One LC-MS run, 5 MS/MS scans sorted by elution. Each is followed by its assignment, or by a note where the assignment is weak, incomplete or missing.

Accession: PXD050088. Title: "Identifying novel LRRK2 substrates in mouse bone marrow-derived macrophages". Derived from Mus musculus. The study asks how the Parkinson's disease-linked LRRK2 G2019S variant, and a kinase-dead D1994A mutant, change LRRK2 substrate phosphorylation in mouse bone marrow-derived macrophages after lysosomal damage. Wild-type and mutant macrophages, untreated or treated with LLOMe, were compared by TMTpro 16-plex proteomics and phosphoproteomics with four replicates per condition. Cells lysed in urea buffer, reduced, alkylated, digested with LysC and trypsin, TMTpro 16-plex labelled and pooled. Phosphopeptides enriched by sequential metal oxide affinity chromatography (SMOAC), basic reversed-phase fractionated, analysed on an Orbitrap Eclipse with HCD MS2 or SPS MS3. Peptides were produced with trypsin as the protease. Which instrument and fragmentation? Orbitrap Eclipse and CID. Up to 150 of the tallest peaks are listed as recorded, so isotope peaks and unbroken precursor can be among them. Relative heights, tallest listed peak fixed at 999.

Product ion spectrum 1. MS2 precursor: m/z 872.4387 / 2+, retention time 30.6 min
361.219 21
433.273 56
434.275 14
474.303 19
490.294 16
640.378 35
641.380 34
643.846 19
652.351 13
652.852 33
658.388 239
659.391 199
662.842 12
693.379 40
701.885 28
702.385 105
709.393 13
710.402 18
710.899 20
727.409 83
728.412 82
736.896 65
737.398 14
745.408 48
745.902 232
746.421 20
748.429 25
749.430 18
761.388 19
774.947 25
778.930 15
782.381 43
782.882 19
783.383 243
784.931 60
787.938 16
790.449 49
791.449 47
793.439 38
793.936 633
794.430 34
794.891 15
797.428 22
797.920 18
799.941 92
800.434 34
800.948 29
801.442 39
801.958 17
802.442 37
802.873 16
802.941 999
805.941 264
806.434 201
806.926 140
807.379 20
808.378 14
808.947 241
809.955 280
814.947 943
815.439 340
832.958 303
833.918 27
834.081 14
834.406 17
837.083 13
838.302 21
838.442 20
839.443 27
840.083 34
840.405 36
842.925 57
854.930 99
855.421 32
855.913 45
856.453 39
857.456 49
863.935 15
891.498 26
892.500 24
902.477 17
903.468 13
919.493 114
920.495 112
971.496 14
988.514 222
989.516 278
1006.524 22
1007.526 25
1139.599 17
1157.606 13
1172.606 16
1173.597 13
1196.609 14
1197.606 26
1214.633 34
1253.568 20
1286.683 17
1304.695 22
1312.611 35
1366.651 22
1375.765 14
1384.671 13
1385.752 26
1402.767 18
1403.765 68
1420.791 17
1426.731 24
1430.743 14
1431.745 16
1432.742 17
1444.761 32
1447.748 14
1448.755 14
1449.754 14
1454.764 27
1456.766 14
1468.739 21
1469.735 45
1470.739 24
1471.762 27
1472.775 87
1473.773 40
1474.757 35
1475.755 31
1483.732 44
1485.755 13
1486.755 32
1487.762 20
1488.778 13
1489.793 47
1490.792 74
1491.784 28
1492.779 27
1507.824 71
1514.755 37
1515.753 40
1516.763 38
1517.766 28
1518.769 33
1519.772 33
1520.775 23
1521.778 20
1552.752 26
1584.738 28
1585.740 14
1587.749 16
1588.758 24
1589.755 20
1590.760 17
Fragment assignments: 361.219 (y3 +VSR); 474.303 (y4 +L); 658.388 (y6 +PS); 433.273 (b1 +[+304.2071]-Q); 490.294 (b2 +G); 790.449 (b5 +SGR); 919.493 (b6 +E); 640.378 (y6-18); 727.409 (y7-98); 807.379 (y7-18); 856.453 (y8-98); 988.514 (b7-98); 1172.606 (b9-98); 891.498 (a6); 434.275 (b1 13C); 659.391 (y6 13C); 791.449 (b5 13C); 808.378 (y7-18 13C); 892.500 (a6 13C); 920.495 (b6 13C)
Proposed sequence: [+304.2071]-QGSGRES[+79.9663]PSLVSR
Probability correct: 0.80
Other possibilities: [+304.2071]-QGSGRESPS[+79.9663]LVSR, probability 0.05; something else, probability 0.15
Organism: Mus musculus

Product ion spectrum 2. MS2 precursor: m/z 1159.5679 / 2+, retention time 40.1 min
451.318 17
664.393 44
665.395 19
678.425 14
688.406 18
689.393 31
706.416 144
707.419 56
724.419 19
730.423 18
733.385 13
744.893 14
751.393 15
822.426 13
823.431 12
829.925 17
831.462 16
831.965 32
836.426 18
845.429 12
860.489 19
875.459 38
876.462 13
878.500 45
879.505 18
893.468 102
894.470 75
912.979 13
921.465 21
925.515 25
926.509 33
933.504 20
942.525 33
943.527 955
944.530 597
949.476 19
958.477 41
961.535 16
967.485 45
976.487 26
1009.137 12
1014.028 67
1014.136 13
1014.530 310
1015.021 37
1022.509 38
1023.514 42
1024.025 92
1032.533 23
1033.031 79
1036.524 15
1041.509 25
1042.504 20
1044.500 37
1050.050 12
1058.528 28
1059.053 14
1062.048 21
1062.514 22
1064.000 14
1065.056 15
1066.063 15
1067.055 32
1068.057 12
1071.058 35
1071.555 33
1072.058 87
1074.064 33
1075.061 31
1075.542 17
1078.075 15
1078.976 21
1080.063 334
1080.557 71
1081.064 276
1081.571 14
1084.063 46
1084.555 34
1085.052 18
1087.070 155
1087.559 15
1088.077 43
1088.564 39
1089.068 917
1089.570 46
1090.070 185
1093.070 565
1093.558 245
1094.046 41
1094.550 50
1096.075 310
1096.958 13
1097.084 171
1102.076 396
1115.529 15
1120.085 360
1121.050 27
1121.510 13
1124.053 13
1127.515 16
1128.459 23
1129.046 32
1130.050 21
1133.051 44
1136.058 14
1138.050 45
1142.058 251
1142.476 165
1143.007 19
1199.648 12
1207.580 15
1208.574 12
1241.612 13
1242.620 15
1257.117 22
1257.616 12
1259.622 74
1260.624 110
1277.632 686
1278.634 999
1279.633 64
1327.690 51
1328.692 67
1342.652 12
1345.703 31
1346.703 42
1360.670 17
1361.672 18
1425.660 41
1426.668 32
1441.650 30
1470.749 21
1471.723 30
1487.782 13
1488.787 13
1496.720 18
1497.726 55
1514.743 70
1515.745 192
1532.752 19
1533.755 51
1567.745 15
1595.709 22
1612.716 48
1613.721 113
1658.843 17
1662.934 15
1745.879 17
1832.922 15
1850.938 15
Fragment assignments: 751.393 (y7); 822.426 (y8 +A); 893.468 (y9 +A); 1022.509 (y10 +E); 1277.632 (y13 +PSA); 1612.716 (y16 +PGT[+79.9663]); 706.416 (b4); 860.489 (b6 +PG); 1041.509 (b7 +T[+79.9663]); 1425.660 (b11); 1567.745 (b13 +AA); 733.385 (y7-18); 875.459 (y9-18); 1075.542 (y11-18); 1259.622 (y13-18); 1360.670 (y14-98); 1514.743 (y16-98); 688.406 (b4-18); 689.393 (b4-17); 943.527 (b7-98); 1207.580 (b9-18); 1327.690 (b11-98); 1064.000 (b19-17^2); 678.425 (a4); 707.419 (b4 13C); 823.431 (y8 13C); 876.462 (y9-18 13C); 894.470 (y9 13C); 944.530 (b7-98 13C); 1023.514 (y10 13C); 1042.504 (b7 13C); 1208.574 (b9-18 13C); 1260.624 (y13-18 13C); 1278.634 (y13 13C); 1279.633 (y13 13C2); 1328.692 (b11-98 13C); 1361.672 (y14-98 13C); 1426.668 (b11 13C)
Proposed sequence: [+304.2071]-GTSRPGT[+79.9663]PSAEAASTSSTLR
Probability correct: 0.90
Theoretical neutral mass: 2317.1236 Da
Organism: Mus musculus

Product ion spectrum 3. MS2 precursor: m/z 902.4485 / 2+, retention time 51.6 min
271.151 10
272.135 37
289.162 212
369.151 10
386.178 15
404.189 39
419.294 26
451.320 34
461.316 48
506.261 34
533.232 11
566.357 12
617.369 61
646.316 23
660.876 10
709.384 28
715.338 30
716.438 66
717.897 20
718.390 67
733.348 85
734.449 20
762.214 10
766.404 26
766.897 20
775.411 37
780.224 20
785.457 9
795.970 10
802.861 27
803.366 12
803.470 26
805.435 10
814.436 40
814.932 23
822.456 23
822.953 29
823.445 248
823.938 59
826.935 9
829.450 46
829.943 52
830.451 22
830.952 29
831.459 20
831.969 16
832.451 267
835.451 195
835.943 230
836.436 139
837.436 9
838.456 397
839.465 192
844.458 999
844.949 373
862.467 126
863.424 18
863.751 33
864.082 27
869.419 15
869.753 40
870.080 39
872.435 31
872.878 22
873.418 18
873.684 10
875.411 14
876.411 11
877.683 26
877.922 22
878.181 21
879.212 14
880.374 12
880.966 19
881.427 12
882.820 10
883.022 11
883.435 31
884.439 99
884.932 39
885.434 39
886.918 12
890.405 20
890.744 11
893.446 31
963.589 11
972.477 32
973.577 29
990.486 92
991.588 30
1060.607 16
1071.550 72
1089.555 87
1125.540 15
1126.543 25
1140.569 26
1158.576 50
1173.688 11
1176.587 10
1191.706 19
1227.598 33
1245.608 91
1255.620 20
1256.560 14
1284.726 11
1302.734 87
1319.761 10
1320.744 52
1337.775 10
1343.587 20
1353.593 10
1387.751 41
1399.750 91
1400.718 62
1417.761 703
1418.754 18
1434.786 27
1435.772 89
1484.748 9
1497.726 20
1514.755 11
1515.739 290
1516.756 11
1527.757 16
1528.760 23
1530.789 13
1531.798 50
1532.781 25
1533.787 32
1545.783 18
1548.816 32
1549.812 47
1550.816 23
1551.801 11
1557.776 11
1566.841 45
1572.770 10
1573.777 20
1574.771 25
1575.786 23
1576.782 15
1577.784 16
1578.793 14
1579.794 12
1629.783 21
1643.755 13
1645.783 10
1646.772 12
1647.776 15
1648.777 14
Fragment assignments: 289.162 (y2 +NR); 404.189 (y3 +D); 533.232 (y4 +E); 646.316 (y5 +L); 733.348 (y6 +S); 990.486 (y9 +SGI); 1089.555 (y10 +V); 1256.560 (y11 +S[+79.9663]); 1343.587 (y12 +S); 461.316 (b1 +[+304.2071]-R); 1071.550 (b7); 1158.576 (b8 +S); 1400.718 (b10 +LE); 1515.739 (b11 +D); 1629.783 (b12 +N); 271.151 (y2-18); 272.135 (y2-17); 386.178 (y3-18); 972.477 (y9-18); 1245.608 (y12-98); 617.369 (b3-98); 716.438 (b4-98); 803.470 (b5-98); 883.435 (b5-18); 973.577 (b7-98); 1060.607 (b8-98); 1140.569 (b8-18); 1173.688 (b9-98); 1302.734 (b10-98); 1417.761 (b11-98); 1497.726 (b11-18); 709.384 (b11-98^2); 1531.798 (b12-98); 766.404 (b12-98^2); 893.446 (prec-18^2); 1418.754 (b11-98 13C)
Proposed sequence: [+304.2071]-RSS[+79.9663]VSGISLEDNR
Probability correct: 0.80
Other possibilities: [+304.2071]-RS[+79.9663]SVSGISLEDNR, probability 0.15
Organism: Mus musculus

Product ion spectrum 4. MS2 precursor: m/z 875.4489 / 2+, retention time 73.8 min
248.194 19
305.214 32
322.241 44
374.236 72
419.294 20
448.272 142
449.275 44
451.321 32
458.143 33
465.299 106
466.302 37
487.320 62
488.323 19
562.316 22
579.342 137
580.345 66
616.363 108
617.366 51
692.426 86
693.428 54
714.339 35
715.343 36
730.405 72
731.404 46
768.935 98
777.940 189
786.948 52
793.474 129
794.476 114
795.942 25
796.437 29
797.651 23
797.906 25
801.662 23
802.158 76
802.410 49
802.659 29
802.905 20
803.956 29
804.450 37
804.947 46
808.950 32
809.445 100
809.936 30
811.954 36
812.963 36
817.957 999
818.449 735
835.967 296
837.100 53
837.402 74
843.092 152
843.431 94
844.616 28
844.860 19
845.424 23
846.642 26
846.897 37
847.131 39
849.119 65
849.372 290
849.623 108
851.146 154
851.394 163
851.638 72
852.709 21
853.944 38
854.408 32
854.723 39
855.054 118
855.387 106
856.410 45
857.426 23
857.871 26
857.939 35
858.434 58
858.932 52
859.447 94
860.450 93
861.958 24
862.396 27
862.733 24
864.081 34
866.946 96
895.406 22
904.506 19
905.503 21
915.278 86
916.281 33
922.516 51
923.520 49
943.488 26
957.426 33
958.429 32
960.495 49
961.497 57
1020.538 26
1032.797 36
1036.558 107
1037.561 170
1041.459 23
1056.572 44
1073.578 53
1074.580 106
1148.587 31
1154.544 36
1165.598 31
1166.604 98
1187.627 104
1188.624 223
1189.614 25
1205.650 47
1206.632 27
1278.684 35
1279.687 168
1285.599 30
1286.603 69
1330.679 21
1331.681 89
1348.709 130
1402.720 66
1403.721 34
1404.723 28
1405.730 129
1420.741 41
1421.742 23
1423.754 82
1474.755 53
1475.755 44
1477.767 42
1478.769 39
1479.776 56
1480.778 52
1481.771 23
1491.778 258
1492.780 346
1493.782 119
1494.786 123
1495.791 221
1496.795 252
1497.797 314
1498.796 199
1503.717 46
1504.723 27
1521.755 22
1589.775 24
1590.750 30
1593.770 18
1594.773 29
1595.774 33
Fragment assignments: 451.321 (y1 +K[+304.2071]); 793.474 (y4 +LDN); 922.516 (y5 +E); 1165.598 (y7 +QD); 957.426 (b5); 904.506 (y5-18); 487.320 (b2-98); 730.405 (b4-98); 859.447 (b5-98); 305.214 (intact tag); 488.323 (b2-98 13C); 731.404 (b4-98 13C); 794.476 (y4 13C); 860.450 (b5-98 13C); 905.503 (y5-18 13C); 923.520 (y5 13C); 958.429 (b5 13C)
Proposed sequence: [+304.2071]-IS[+79.9663]QDELDNK[+304.2071]
Probability correct: 0.85
Other possibilities: something else, probability 0.15
Theoretical neutral mass: 1748.8843 Da
Organism: Mus musculus

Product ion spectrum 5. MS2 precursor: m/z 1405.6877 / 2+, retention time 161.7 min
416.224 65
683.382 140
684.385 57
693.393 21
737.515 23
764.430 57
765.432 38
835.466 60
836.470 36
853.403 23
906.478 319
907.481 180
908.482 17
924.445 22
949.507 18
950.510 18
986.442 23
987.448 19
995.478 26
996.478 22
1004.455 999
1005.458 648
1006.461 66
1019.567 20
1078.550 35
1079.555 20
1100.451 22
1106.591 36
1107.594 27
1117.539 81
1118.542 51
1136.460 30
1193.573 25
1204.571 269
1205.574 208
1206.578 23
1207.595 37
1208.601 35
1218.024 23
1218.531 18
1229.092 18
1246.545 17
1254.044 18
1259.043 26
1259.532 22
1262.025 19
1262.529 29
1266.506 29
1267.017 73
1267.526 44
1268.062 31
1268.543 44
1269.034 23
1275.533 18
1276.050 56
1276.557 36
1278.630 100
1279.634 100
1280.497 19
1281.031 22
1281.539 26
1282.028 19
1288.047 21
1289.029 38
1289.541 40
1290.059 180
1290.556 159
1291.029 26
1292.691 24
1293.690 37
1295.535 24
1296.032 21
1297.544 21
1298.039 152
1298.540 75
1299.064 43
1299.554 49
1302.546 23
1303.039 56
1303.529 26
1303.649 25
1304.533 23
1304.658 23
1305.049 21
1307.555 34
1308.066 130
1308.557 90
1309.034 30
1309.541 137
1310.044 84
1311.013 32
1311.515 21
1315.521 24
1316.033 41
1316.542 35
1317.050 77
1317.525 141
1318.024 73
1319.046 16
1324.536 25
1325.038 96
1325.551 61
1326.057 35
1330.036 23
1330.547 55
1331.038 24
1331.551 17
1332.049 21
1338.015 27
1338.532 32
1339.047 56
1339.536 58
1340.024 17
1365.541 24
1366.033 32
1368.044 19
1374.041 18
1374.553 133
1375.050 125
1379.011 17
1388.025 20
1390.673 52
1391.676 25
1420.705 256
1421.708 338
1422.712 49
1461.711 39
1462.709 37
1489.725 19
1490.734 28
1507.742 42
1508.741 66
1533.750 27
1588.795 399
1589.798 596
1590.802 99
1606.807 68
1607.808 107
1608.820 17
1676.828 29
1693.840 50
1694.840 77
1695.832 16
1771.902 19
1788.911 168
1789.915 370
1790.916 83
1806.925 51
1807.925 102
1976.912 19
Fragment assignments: 416.224 (y4); 683.382 (y7 +PGL); 1004.455 (y10 +PGS[+79.9663]); 1117.539 (y11 +L); 1204.571 (y12 +S); 1303.649 (y13 +V); 1390.673 (y14 +S); 1461.711 (y15 +A); 693.393 (b8); 764.430 (b9 +A); 835.466 (b10 +A); 949.507 (b12 +GG); 1078.550 (b13 +E); 1207.595 (b14 +E); 1278.630 (b15 +A); 1420.705 (b17 +AA); 1507.742 (b18 +S); 1606.807 (b19 +V); 1693.840 (b20 +S); 1806.925 (b21 +L); 906.478 (y10-98); 986.442 (y10-18); 1019.567 (y11-98); 1106.591 (y12-98); 1292.691 (y14-98); 1489.725 (b18-18); 1588.795 (b19-18); 1788.911 (b21-18); 684.385 (y7 13C); 765.432 (b9 13C); 836.470 (b10 13C); 907.481 (y10-98 13C); 908.482 (y10-98 13C2); 950.510 (b12 13C); 987.448 (y10-18 13C); 1005.458 (y10 13C); 1006.461 (y10 13C2); 1079.555 (b13 13C); 1107.594 (y12-98 13C); 1118.542 (y11 13C); 1205.574 (y12 13C); 1206.578 (y12 13C2); 1208.601 (b14 13C); 1279.634 (b15 13C); 1293.690 (y14-98 13C); 1304.658 (y13 13C); 1391.676 (y14 13C); 1421.708 (b17 13C); 1422.712 (b17 13C2); 1462.709 (y15 13C); 1490.734 (b18-18 13C); 1508.741 (b18 13C); 1589.798 (b19-18 13C); 1590.802 (b19-18 13C2); 1607.808 (b19 13C); 1608.820 (b19 13C2); 1694.840 (b20 13C); 1695.832 (b20 13C2); 1807.925 (b21 13C)
Proposed sequence: [+42.0106]-AAAVAGPLAAGGEEAAASVSLPGS[+79.9663]PGLPGSR
Probability correct: 0.99
Theoretical neutral mass: 2809.3648 Da